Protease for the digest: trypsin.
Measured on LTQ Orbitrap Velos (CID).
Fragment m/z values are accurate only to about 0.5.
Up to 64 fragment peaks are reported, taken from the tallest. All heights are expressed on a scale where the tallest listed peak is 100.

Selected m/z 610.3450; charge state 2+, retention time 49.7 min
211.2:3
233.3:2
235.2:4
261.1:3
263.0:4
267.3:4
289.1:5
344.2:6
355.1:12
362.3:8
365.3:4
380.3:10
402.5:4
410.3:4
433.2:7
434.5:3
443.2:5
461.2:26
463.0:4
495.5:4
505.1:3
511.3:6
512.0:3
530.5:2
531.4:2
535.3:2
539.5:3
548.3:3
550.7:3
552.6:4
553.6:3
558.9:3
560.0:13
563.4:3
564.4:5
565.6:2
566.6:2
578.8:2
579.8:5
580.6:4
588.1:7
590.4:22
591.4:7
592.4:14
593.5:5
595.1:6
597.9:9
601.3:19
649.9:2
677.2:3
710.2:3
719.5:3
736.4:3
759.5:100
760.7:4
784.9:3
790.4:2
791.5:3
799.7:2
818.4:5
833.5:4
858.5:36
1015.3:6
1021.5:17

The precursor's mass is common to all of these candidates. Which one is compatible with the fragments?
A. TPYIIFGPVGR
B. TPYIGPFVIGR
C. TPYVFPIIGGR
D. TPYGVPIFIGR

Answer: C (TPYVFPIIGGR). b and y ions matched in the spectrum: 6 for A, 6 for B, 11 for C and 5 for D.

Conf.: confident, 99%
Identified fragments:
* 289.1 = y3
* 344.2 = b3-H2O
* 362.3 = b3
* 380.3 = y7(2+)
* 433.2 = a4
* 443.2 = b4-H2O
* 461.2 = b4
* 511.3 = y9(2+)
* 560.0 = y10(2+)
* 590.4 = b5-H2O
* 591.4 = b5-H2O iso1
* 601.3 = p-H2O(2+)
* 759.5 = y7
* 760.7 = y7 iso1
* 818.4 = b7
* 858.5 = y8
* 1021.5 = y9